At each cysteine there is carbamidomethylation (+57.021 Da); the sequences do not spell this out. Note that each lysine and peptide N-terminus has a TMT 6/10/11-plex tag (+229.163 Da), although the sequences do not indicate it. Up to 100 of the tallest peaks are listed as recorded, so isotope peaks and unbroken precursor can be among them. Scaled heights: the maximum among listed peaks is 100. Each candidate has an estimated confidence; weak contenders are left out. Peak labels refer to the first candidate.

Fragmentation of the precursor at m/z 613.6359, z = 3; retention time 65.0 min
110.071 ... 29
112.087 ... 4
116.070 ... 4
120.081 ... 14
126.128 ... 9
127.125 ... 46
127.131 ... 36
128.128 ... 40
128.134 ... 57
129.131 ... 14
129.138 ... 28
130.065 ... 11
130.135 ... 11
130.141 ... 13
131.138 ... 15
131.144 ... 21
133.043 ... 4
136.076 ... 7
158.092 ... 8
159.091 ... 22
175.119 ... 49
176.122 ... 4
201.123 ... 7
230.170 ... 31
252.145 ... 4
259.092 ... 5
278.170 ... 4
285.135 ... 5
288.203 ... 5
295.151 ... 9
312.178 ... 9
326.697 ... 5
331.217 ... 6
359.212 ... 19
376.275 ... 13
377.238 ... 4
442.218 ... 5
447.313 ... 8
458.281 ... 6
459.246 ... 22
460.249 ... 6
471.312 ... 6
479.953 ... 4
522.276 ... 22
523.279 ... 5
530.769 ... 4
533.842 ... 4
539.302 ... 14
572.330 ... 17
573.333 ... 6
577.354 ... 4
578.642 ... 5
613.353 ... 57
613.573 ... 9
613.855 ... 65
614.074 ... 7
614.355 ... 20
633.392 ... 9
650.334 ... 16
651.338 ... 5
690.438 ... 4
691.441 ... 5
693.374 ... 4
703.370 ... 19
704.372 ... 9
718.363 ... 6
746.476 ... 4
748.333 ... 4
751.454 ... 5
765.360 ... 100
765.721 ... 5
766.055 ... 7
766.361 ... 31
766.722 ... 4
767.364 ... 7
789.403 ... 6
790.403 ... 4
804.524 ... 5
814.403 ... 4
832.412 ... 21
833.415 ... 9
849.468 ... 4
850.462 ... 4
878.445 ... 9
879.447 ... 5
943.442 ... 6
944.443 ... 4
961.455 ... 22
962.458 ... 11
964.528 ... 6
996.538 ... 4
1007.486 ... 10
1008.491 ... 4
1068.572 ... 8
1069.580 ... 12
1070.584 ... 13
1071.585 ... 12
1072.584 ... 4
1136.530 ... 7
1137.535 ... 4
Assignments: 175.12 is y_1; 312.18 is y_2; 459.25 is y_3; 572.33 is y_4; 703.37 is y_5; 832.41 is y_6; 961.46 is y_7; 359.21 is b_1; 522.28 is b_2; 650.33 is b_3; 765.36 is b_4; 878.45 is b_5; 1007.49 is b_6; 1136.53 is b_7; 158.09 is y_1-NH3; 295.15 is y_2-NH3; 442.22 is y_3-NH3; 814.40 is y_6-H2O; 943.44 is y_7-H2O; 748.33 is b_4-NH3; 331.22 is a_1; 259.09 is internal EE; 285.14 is internal FH; 110.07 is H immonium; 112.09 is R-NH3 immonium; 120.08 is F immonium; 136.08 is Y immonium; 230.17 is whole tag; 126.13 is reporter ion; 127.13 is reporter ion; 127.13 is reporter ion; 128.13 is reporter ion; 128.13 is reporter ion; 129.13 is reporter ion; 129.14 is reporter ion; 130.14 is reporter ion; 130.14 is reporter ion; 131.14 is reporter ion; 131.14 is reporter ion; 176.12 is y_1 iso1; 460.25 is y_3 iso1; 523.28 is b_2 iso1; 573.33 is y_4 iso1; 651.34 is b_3 iso1; 704.37 is y_5 iso1; 766.36 is b_4 iso1; 767.36 is b_4 iso2; 833.42 is y_6 iso1; 879.45 is b_5 iso1; 944.44 is y_7-H2O iso1; 962.46 is y_7 iso1; 1008.49 is b_6 iso1; 1137.54 is b_7 iso1
Rank 1: EYQDIEEMIFHR (confidence 0.99)
Modified residues: only the fixed ones
Theoretical neutral mass: 1837.8872 Da
Share of listed intensity explained: 67%
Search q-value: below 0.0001
Source protein: Amine oxidase [copper-containing] 3 (Aoc3, O70423)
Location: 175-186
Species: Mus musculus
Measured neutral mass: 1837.886 Da

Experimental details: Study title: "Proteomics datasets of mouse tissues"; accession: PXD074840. Taxonomy: Mus musculus. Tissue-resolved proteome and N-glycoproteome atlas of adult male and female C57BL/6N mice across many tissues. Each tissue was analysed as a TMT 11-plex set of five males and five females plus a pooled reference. Experimental condition: strain: C57BL/6N; sex: male and female mixed in TMT set. Cleaved with trypsin. The measurements used Orbitrap Exploris 240 as the mass spectrometer and HCD for fragmentation.